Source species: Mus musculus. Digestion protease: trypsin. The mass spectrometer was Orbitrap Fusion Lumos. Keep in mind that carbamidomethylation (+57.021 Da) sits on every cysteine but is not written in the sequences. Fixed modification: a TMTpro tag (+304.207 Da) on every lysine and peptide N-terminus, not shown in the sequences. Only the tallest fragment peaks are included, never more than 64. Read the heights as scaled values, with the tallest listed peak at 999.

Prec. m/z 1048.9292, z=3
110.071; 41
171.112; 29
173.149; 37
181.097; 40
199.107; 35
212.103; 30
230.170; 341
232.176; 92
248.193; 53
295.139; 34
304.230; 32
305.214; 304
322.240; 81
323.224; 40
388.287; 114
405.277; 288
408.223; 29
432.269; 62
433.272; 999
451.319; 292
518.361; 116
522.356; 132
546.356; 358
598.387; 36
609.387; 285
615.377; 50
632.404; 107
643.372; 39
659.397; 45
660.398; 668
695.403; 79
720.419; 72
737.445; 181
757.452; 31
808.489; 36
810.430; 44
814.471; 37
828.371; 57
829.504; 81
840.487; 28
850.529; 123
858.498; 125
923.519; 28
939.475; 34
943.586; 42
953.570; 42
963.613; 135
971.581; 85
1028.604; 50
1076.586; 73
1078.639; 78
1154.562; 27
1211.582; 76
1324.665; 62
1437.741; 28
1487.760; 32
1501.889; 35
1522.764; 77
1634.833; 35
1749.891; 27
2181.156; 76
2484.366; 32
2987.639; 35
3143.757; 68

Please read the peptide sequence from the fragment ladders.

The precursor ion at m/z 1048.9292 carries charge 3+, so its neutral mass is 3143.766 Da.

y ladder (C-terminus first), start = water + proton (19.018):
y1 451.319: +432.301 = K(+304.21)
y2 522.356: +71.037 = A
y3 609.387: +87.031 = S
y4 737.445: +128.058 = Q
y5 850.529: +113.084 = L/I
y6 963.613: +113.084 = L/I
y7 1078.639: +115.026 = D
Final y -> MH+: 2066.13 = residues left unassigned

b ladder (N-terminus first), start = proton (1.007):
b1 433.272: +432.265 = Q with the terminal +304.21
b2 546.356: +113.084 = L/I
b3 660.398: +114.042 = N
b4 757.452: +97.054 = P
b5 858.498: +101.046 = T
b6 971.581: +113.083 = L/I
b7 1028.604: +57.023 = G
b 1487.760: +459.156 = residues left unassigned
b 1634.833: +147.073 = F

Given the precursor mass, the b ion at 1634.833 and the y ion at 1078.639 break bonds that are 432.31 apart: K(+304.21)

Reading, N- to C-terminus: QLNPTLG(459.156 Da)FKDLLQSAK (unresolved stretches are given as masses). Each L may be isoleucine.

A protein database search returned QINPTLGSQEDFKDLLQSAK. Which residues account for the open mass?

SQED weighs 459.160, for the gap of 459.156.
Total: 3143.765 Da calculated, 3143.766 Da from the precursor.

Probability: 0.99
Fragment annotation:
LG internal: 171.112
PT-H2O internal: 181.097
PT internal: 199.107
NP internal: 212.103
intact tag: 305.214
a1: 405.277
b1: 433.272
y1: 451.319
a2: 518.361
y2: 522.356
b2: 546.356
y3: 609.387
a3: 632.404
b3-NH3: 643.372
b3: 660.398
DFK internal: 695.403
y4-NH3: 720.419
y4: 737.445
b4: 757.452
FKDL internal: 808.489
DFKD internal: 810.430
y9^2+: 829.504
b5-H2O: 840.487
y5: 850.529
b5: 858.498
a6: 943.586
b6-H2O: 953.570
y6: 963.613
b6: 971.581
b7: 1028.604
y7: 1078.639
b11: 1487.760
b12: 1634.833